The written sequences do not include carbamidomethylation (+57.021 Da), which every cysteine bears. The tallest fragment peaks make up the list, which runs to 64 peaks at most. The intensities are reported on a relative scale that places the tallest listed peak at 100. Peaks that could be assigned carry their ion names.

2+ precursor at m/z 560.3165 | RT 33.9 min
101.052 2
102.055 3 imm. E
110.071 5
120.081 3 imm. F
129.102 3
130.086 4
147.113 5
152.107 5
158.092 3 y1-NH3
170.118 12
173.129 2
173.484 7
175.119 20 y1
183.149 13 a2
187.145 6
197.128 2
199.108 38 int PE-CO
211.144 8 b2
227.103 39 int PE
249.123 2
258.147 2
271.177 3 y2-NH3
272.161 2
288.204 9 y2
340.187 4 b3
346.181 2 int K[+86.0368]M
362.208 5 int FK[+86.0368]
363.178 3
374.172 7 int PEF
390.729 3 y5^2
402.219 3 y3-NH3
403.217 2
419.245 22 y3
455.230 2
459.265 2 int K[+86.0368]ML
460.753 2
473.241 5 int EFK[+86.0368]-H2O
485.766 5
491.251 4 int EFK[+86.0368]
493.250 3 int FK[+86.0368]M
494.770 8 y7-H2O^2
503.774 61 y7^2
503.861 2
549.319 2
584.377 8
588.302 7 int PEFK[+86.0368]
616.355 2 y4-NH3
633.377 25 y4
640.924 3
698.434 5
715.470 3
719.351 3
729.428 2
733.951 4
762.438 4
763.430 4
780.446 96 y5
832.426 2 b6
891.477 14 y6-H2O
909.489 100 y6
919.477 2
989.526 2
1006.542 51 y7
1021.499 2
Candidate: LPEFK[+86.0368]MLR, probable
Modified residues: hydroxyisobutyrylation on K5; Molecular formula: C52H86N12O13S; Calculated monoisotopic mass: 1118.6158 Da; Matched intensity: 83%; Taxon: Mus musculus; Precursor neutral mass: 1118.618 Da

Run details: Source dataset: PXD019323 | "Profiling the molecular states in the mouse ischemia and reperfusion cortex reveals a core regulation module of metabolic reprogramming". The sample derives from Mus musculus. Enzyme used for proteolysis: trypsin. The instrument in this experiment was Q Exactive Plus; ions were fragmented by HCD.